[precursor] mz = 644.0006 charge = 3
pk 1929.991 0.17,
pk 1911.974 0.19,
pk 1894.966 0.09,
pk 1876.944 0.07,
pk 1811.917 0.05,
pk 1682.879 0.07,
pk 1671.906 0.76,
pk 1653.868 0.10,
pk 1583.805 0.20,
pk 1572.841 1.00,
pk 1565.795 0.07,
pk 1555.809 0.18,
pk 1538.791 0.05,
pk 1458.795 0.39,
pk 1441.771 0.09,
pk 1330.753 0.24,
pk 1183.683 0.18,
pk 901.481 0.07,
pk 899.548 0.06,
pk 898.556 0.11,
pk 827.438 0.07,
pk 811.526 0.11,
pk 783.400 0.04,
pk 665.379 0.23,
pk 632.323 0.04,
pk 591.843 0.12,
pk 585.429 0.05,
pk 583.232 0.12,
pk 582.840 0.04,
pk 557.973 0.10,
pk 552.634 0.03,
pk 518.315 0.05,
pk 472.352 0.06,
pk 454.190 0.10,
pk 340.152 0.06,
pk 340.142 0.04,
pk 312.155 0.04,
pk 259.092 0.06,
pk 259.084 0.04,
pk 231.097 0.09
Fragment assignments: {"y13": 1572.84, "y14": 1671.91, "y12": 1458.80, "y11++": 665.38, "y13-NH3": 1555.81, "p": 1929.99, "y10++": 591.84, "b5-H2O": 583.23, "y7": 811.53, "y8": 898.56, "b4-H2O": 454.19, "y14+++": 557.97, "y12-NH3": 1441.77, "a2": 231.10, "y4": 472.35, "b2": 259.09, "b3-H2O": 340.15, "y5": 585.43, "y9++": 518.32, "y10-H2O++": 582.84}
First choice: EEVNEFFHSPEILVIK - 0.99
Mods: none
Calculated mass: 1928.9884 Da
Backbone bonds with an ion: 10 of 15
From protein: Class II aldolase/adducin family protein (Amuc_1829, B2UN36)
Location: 27-42
Measured neutral mass: 1928.980 Da

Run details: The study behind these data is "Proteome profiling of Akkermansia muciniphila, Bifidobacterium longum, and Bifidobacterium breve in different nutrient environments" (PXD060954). The sample was obtained from Akkermansia muciniphila ATCC BAA-835. Sample conditions: strain: ATCC BAA-835; treatment: monoculture; medium: BHI base medium; material: cell pellet; time: 24 h. Digest: trypsin. Measured on timsTOF Pro.